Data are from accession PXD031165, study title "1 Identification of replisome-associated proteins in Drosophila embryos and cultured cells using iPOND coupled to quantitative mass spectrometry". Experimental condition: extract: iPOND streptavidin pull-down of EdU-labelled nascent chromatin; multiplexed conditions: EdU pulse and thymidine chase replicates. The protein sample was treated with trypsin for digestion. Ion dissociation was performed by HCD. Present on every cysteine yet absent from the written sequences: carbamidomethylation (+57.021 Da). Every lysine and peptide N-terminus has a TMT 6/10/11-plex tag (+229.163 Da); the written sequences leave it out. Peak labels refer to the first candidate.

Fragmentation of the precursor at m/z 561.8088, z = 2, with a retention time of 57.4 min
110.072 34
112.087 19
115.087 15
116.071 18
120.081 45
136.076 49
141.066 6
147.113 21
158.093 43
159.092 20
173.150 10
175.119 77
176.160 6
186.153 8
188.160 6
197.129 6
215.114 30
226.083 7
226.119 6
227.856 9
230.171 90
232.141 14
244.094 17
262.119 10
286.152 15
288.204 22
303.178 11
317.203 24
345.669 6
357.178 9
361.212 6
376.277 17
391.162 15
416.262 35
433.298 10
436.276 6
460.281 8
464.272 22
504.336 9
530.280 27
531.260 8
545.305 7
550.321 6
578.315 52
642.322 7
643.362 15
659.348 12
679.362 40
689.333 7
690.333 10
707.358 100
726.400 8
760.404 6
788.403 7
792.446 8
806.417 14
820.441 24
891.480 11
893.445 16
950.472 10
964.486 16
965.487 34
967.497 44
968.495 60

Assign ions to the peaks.
175.119	y1
232.141	y2
303.178	y3
416.262	y4
545.305	y5
659.348	y6
806.417	y7
317.203	b1
464.272	b2
578.315	b3
707.358	b4
820.441	b5
891.480	b6
158.093	y1-NH3
215.114	y2-NH3
286.152	y3-NH3
642.322	y6-NH3
788.403	y7-H2O
690.333	b4-NH3
436.276	a2
550.321	a3
679.362	a4
792.446	a5
226.083	internal NE-H2O
244.094	internal NE
262.119	internal FN
357.178	internal NEL
391.162	internal FNE
112.087	Imm-R-NH3
120.081	Imm-F
230.171	cleaved tag

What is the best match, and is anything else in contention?
SFNELAGR
Match confidence: almost certain

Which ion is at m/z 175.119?
The annotation at m/z 175.119 is y1, which stands for the last residue (R), charge 1+.

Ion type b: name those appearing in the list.
b1, b2, b3, b4, b5 and b6.